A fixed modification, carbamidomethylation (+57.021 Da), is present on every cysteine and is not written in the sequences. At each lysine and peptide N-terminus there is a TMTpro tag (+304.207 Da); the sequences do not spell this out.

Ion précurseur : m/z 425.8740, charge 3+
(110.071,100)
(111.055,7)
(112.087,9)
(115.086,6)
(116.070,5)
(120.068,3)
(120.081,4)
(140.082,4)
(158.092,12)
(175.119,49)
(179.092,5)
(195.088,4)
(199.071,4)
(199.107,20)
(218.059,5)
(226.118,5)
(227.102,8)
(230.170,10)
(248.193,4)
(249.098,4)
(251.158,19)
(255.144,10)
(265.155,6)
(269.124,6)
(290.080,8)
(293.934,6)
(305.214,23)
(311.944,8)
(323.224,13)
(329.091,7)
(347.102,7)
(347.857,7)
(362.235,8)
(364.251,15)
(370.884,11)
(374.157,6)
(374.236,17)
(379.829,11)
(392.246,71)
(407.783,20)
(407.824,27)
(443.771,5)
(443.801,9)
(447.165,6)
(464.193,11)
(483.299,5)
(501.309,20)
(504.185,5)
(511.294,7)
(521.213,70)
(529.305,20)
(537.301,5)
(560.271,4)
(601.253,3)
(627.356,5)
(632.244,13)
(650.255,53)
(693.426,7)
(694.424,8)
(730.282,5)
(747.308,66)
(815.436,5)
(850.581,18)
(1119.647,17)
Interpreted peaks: {"175.119": "y1", "464.193": "y3", "521.213": "y4", "650.255": "y5", "747.308": "y6", "374.157": "y6++", "392.246": "b1", "529.305": "b2", "265.155": "b2++", "158.092": "y1-NH3", "447.165": "y3-NH3", "504.185": "y4-NH3", "632.244": "y5-H2O", "730.282": "y6-NH3", "511.294": "b2-H2O", "364.251": "a1", "501.309": "a2", "199.107": "PE-CO internal", "218.059": "GC internal", "227.102": "PE internal", "290.080": "CE internal", "329.091": "EGC-H2O internal", "347.102": "EGC internal", "110.071": "immonium H", "112.087": "immonium R-NH3", "305.214": "cleaved tag"}
Interpretation: SHPEGCER [confident]
PTMs: only the fixed ones
Elemental formula: C45[13C]7H83N15[15N]2O18S
Error: +0.3 ppm
Intensity explained: 66%
Cleavages seen: 6 of 7
Protein match: Pseudouridylate synthase PUS7L (Pus7l, Q8CE46)
Protein positions: 290-297

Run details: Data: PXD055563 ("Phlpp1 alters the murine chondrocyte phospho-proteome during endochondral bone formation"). Derived from Mus musculus. Experimental condition: material: chondrocytes; extract: total protein (unenriched); fraction: 09. Proteins were subjected to digestion with trypsin. The instrument was Orbitrap Fusion Lumos.